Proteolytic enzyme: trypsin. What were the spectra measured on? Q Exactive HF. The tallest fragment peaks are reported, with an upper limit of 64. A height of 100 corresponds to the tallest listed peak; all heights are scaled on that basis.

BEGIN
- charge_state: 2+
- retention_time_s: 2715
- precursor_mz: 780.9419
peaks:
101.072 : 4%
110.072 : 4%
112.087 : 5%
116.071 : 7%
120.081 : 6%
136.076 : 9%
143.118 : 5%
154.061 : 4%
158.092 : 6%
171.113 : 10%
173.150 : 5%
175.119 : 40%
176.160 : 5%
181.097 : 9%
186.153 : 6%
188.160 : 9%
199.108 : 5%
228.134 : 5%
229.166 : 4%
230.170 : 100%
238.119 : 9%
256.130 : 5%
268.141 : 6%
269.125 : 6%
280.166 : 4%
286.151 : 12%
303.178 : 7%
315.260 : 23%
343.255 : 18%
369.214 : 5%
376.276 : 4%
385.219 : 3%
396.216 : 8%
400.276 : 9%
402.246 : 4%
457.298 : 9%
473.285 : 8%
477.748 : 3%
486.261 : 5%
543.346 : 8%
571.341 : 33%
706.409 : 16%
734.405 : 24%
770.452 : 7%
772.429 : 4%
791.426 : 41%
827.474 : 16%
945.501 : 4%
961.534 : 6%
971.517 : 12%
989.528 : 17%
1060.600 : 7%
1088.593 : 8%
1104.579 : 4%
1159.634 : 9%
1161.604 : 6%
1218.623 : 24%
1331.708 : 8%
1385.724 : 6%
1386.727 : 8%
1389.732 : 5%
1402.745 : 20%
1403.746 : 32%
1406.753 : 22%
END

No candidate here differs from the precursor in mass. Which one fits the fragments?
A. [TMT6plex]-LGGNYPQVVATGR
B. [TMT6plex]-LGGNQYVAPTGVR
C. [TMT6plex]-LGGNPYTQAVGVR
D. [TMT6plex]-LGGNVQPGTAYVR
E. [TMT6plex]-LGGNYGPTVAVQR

Answer: E
Looking at matched b and y ions, we get 10 for A, 9 for B, 8 for C, 8 for D and 18 for E.

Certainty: confident
Fragment annotation:
  230.170 whole tag
  791.426 b6
  175.119 y1
  571.341 b4
  1218.623 y12
  734.405 b5
  315.260 a1
  343.255 b1
  989.528 b8
  827.474 y8
  706.409 a5
  971.517 b8-H2O
  286.151 y2-NH3
  171.113 internal VA
  1159.634 b10
  457.298 b3
  136.076 immonium Y
  400.276 b2
  181.097 internal PT-H2O
  238.119 internal GPT-H2O
  473.285 y4
  543.346 a4
  1088.593 b9
  770.452 y7
  303.178 y2
  1060.600 a9
  158.092 y1-NH3
  961.534 a8
  1161.604 y11
  112.087 immonium R-NH3
  369.214 internal PTVA
  228.134 internal VQ
  199.108 internal PT
  143.118 internal VA-CO
  256.130 internal GPT
  1104.579 y10
  101.072 immonium Q
  402.246 y3
  772.429 precursor-NH3(2+)
  385.219 y3-NH3